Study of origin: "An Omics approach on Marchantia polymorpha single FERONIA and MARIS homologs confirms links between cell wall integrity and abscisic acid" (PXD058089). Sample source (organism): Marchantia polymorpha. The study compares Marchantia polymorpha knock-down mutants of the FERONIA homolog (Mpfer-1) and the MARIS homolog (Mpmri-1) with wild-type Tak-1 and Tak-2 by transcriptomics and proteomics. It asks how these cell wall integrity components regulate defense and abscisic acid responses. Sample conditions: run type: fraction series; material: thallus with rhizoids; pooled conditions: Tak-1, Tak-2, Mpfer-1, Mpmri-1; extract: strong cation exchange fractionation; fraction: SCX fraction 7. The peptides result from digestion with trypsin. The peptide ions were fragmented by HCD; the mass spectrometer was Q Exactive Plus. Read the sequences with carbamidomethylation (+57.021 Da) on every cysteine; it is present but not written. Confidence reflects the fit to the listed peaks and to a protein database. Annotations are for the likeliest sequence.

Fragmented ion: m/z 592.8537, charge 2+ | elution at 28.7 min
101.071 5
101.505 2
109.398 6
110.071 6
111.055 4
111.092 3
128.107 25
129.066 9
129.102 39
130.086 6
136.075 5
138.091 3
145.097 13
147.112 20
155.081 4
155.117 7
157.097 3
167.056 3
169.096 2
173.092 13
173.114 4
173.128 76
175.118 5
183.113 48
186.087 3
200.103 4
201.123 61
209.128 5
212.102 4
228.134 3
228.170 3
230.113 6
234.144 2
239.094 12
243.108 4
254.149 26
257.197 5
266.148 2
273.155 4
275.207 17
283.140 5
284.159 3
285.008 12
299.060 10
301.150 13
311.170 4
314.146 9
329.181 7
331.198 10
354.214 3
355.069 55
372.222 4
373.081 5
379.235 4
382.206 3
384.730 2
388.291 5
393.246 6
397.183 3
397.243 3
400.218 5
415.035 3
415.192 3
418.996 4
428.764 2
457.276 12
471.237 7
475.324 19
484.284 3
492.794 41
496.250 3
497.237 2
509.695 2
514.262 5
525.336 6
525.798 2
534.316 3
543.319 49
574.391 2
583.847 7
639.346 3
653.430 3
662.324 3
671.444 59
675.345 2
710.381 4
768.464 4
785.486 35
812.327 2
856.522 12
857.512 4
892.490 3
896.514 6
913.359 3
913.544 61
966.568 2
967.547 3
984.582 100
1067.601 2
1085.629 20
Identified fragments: [(147.112, "y1 +K"), (275.207, "y2 +K"), (388.291, "y3 +I"), (475.324, "y4 +S"), (574.391, "y5 +V"), (671.444, "y6 +P"), (785.486, "y7 +N"), (393.246, "y7(2+)"), (856.522, "y8 +A"), (428.764, "y8(2+)"), (913.544, "y9 +G"), (457.276, "y9(2+)"), (984.582, "y10 +A"), (492.794, "y10(2+)"), (1085.629, "y11 +T"), (543.319, "y11(2+)"), (201.123, "b2 +VT"), (329.181, "b4 +AG"), (400.218, "b5 +A"), (514.262, "b6 +N"), (710.381, "b8 +PV"), (129.102, "y1-H2O"), (130.086, "y1-NH3"), (257.197, "y2-H2O"), (653.430, "y6-H2O"), (768.464, "y7-NH3"), (384.730, "y7-NH3(2+)"), (896.514, "y9-NH3"), (966.568, "y10-H2O"), (967.547, "y10-NH3"), (484.284, "y10-NH3(2+)"), (534.316, "y11-H2O(2+)"), (183.113, "b2-H2O"), (254.149, "b3-H2O"), (311.170, "b4-H2O"), (382.206, "b5-H2O"), (496.250, "b6-H2O"), (497.237, "b6-NH3"), (892.490, "b10-H2O"), (173.128, "a2"), (372.222, "a5"), (583.847, "parent-H2O(2+)"), (101.071, "internal AG-CO"), (129.066, "internal AG"), (145.097, "internal TA-CO"), (155.081, "internal TA-H2O"), (173.092, "internal TA"), (186.087, "internal AN"), (200.103, "internal AGA"), (212.102, "internal NP"), (230.113, "internal TAG"), (243.108, "internal GAN"), (266.148, "internal PVS-H2O"), (283.140, "internal ANP"), (284.159, "internal PVS"), (301.150, "internal TAGA"), (314.146, "internal AGAN"), (397.243, "internal PVSI"), (525.336, "internal PVSIK")]
Possible peptides:
* VTAGANPVSIKK	99%
Chemical formula: C52H93N15O16
Calculated monoisotopic mass: 1183.6925 Da
Mass error: +0.3 ppm
Bond coverage: 11 of 11
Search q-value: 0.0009
Protein's organism: Marchantia polymorpha
Neutral mass: 1183.693 Da